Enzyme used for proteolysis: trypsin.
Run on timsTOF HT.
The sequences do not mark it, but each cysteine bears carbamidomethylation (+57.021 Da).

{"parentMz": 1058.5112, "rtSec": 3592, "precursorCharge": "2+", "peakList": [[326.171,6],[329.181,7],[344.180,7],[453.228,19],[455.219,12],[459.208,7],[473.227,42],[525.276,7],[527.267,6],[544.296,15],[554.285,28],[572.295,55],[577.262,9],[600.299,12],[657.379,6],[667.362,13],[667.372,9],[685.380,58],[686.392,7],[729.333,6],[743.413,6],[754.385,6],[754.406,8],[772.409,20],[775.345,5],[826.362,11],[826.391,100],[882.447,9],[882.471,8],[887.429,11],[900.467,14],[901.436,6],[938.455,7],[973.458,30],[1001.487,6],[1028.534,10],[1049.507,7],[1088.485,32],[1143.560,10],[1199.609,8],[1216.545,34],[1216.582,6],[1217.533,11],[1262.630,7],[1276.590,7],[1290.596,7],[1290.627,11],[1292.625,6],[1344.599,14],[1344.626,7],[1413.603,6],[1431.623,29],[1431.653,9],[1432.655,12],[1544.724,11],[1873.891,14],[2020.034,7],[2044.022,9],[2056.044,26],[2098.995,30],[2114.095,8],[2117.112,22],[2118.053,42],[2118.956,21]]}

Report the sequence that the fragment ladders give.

Neutral mass 2115.008 Da (precursor m/z 1058.5112, 2+).

We read the y series from the C-terminus, starting from water plus a proton (19.018):
y ion 453.228: +434.210 = a gap, not read here
y ion 600.299: +147.071 = F
y ion 729.333: +129.034 = E
y ion 826.391: +97.058 = P
y ion 973.458: +147.067 = F
y ion 1088.485: +115.027 = D
y ion 1216.545: +128.060 = Q
y ion 1344.599: +128.054 = Q
y ion 1431.623: +87.024 = S
y ion 1544.724: +113.101 = L/I
y ion 1873.891: +329.167 = a gap, not read here
Subtract the last y ion from the whole peptide (MH+): 242.12 = possibly E + L/I, or K + N

b ions in order from the N-terminus, measured from a proton (1.007):
b ion 344.180: +343.173 = a gap, not read here
b ion 473.227: +129.047 = E
b ion 572.295: +99.068 = V
b ion 685.380: +113.085 = L/I
b ion 772.409: +87.029 = S
b ion 900.467: +128.058 = Q
b ion 1028.534: +128.067 = Q
b ion 1143.560: +115.026 = D
b ion 1290.627: +147.067 = F

Between the cleavages of b 344.180 and y 1873.891, by the precursor mass: 101.05 = T

These steps get as far as (242.12 Da)TEVLSQQDFPEF(434.210 Da), leaving the gaps open. Mass does not tell L from I, so L stands for either.

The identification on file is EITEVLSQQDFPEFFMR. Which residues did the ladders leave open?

- EI: calculated 242.127, observed 242.12
- FMR: calculated 434.210, observed 434.210
The peptide's calculated mass is 2114.998 Da.

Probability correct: 0.99
Peak labels: 826.391 (y6+), 685.380 (b6+), 572.295 (b5+), 473.227 (b4+), 1216.545 (y9+), 1088.485 (y8+), 973.458 (y7+), 1431.623 (y11+), 554.285 (b5-H2O+), 772.409 (b7+), 453.228 (y3+), 544.296 (a5+), 1873.891 (y15+), 900.467 (b8+), 1344.599 (y10+), 667.362 (b6-H2O+), 455.219 (b4-H2O+), 600.299 (y4+), 1290.627 (b11+), 1544.724 (y12+), 1028.534 (b9+), 1143.560 (b10+), 882.447 (b8-H2O+), 754.406 (b7-H2O+), 1049.507 (prec-H2O++), 344.180 (b3+), 329.181 (int. LSQ), 1262.630 (a11+), 729.333 (y5+), 1413.603 (y11-H2O+), 326.171 (b3-H2O+), 657.379 (a6+)